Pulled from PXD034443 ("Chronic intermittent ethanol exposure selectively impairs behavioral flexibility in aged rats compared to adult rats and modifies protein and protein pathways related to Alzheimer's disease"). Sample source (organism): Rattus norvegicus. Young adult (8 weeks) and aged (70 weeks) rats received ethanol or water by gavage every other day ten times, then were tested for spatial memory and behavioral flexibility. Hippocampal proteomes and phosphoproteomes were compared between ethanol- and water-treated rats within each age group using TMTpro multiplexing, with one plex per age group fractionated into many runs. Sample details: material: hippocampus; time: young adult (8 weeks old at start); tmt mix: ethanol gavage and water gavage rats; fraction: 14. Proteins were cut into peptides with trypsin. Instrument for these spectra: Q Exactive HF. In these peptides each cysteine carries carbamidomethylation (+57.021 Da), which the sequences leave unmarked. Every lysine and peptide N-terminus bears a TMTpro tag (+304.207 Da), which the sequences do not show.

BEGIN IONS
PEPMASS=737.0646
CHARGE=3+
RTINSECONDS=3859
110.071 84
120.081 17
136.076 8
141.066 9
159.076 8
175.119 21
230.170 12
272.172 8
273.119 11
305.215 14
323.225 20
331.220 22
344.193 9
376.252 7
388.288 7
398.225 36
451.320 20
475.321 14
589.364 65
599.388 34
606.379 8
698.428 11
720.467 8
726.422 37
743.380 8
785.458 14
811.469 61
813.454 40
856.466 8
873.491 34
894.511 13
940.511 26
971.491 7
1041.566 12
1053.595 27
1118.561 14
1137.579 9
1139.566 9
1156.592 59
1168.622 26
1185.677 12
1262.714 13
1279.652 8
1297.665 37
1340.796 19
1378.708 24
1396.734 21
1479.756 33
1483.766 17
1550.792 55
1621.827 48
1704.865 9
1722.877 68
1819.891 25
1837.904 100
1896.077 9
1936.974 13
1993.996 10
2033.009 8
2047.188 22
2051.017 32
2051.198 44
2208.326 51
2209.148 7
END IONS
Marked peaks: 110.071 -> immonium H | 589.364 -> b3 | 811.469 -> y7 | 1156.592 -> b8 | 813.454 -> b5 | 1297.665 -> y11 | 726.422 -> b4 | 398.225 -> b5-H2O^2 | 599.388 -> y5 | 1053.595 -> y9 | 1168.622 -> y10 | 940.511 -> y8 | 1396.734 -> y12 | 175.119 -> y1 | 1483.766 -> y13 | 785.458 -> a5 | 305.215 -> tag ion | 475.321 -> b2 | 894.511 -> b6-H2O | 1041.566 -> b7 | 698.428 -> a4 | 1139.566 -> b8-NH3 | 1279.652 -> y11-H2O | 272.172 -> y2 | 376.252 -> b1
Likeliest peptide: AVNHSVEDIEPDLLTPR [99%]
Modified residues: only the fixed ones
Cleavages seen: 13 of 16
Protein: Zinc finger CCCH type containing 7 A (Zc3h7a, D3ZP12)
Residues: 196-212
Taxon: Rattus norvegicus
Measured neutral mass: 2208.172 Da
Residues the ladder does not order: P11-D12, L13-T15